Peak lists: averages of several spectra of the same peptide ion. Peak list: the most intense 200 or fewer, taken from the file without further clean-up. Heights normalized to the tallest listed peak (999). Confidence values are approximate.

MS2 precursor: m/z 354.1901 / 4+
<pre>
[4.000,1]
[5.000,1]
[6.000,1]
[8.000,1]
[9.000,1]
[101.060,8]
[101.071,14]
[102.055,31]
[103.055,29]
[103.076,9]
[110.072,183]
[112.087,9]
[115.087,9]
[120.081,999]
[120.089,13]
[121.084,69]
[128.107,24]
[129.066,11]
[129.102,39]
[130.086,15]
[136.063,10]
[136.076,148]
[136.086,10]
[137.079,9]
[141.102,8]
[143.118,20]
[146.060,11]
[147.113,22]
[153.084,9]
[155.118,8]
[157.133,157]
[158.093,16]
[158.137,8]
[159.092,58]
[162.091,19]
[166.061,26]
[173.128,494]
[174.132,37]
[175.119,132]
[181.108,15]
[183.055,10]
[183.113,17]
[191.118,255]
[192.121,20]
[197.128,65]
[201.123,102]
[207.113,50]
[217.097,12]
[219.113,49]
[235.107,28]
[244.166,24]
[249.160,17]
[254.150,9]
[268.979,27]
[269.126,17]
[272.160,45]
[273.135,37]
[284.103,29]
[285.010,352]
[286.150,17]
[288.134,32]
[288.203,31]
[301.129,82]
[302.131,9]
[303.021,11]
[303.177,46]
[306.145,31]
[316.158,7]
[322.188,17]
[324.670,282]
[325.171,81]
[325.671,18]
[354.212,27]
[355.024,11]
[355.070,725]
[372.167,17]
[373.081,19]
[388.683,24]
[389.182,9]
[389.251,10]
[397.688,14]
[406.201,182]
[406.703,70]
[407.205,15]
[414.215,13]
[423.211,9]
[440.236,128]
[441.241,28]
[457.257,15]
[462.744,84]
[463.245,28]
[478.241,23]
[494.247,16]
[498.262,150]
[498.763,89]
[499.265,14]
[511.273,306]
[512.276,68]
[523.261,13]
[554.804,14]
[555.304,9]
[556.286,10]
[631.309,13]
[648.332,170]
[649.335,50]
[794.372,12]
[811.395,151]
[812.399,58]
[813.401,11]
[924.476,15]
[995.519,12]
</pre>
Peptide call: AFSLAIYHAHQR (confident, 99%)
Mods: none; Molecular formula: C65H96N20O16; Calculated mass: 1412.7313 Da; Cleavages seen: 10 of 11; From protein: Putative acyl-CoA dehydrogenase AidB (aidB, P33224); Protein positions: 313-324; Stretches of unproven order: A1-F2
Assigned peaks: 101.07 (immonium Q) | 110.07 (immonium H) | 112.09 (immonium R-NH3) | 120.08 (immonium F) | 121.08 (immonium F iso1) | 136.08 (immonium Y) | 137.08 (immonium Y iso1) | 158.09 (y1-NH3) | 173.13 (int SL-CO) | 174.13 (int SL-CO iso1) | 175.12 (y1) | 183.11 (int SL-H2O) | 191.12 (a2) | 192.12 (a2 iso1) | 201.12 (int SL) | 207.11 (int FS-CO) | 217.10 (int FS-H2O) | 219.11 (b2) | 235.11 (int FS) | 254.15 (int SLA-H2O) | 272.16 (int SLA) | 273.14 (int YH-CO) | 286.15 (y2-NH3) | 288.13 (b3-H2O) | 301.13 (int YH) | 302.13 (int YH iso1) | 303.18 (y2) | 306.15 (b3) | 316.16 (y5-NH3^2) | 324.67 (y5^2) | 325.17 (y5^2 iso1) | 325.67 (y5^2 iso2) | 372.17 (int YHA) | 397.69 (y6-NH3^2) | 406.20 (y6^2) | 406.70 (y6^2 iso1) | 407.21 (y6^2 iso2) | 414.22 (int IYH) | 423.21 (y3-NH3) | 440.24 (y3) | 441.24 (y3 iso1) | 462.74 (y7^2) | 463.25 (y7^2 iso1) | 494.25 (y4-NH3) | 498.26 (y8^2) | 498.76 (y8^2 iso1) | 499.27 (y8^2 iso2) | 511.27 (y4) | 512.28 (y4 iso1) | 554.80 (y9^2) | 555.30 (y9^2 iso1) | 556.29 (b10^2) | 631.31 (y5-NH3) | 648.33 (y5) | 649.34 (y5 iso1) | 794.37 (y6-NH3) | 811.40 (y6) | 812.40 (y6 iso1) | 813.40 (y6 iso2) | 924.48 (y7) | 995.52 (y8)

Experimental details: The sample material stems from Escherichia coli. Acquired with HCD fragmentation.